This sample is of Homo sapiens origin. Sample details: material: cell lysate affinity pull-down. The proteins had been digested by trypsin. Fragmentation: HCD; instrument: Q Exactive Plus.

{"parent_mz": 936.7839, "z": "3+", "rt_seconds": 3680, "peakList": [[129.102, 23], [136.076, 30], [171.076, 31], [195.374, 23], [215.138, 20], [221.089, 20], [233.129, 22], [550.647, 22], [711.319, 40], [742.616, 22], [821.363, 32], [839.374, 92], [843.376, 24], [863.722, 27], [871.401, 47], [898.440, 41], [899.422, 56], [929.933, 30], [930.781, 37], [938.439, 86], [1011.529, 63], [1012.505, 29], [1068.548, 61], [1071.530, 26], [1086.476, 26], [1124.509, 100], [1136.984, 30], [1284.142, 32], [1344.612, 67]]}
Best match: ELC[+57.0215]RPEILGPGNQGYWVQEEMFR
Est. probability: 0.90
Runners-up: none in contention
Cleavages seen: 9 of 22; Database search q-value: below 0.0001; Protein: Chromodomain-helicase-DNA-binding protein 6 (CHD6, Q8TD26); Location: 1412-1434; Taxon: Homo sapiens; Measured neutral mass: 2807.330 Da; Residues whose order the peaks leave open: E1-E6, P10-Q13, G14-Y15, E19-R23
Ions assigned: y8 at 1124.509, y6 at 839.374, y7 at 938.439, y10 at 1344.612, b8 at 1011.529, b9 at 1068.548, y15^2 at 899.422, b7 at 898.440, y5 at 711.319, p-H2O^3 at 930.781, y6-H2O at 821.363, immonium Y at 136.076, y17^2 at 1012.505, a2 at 215.138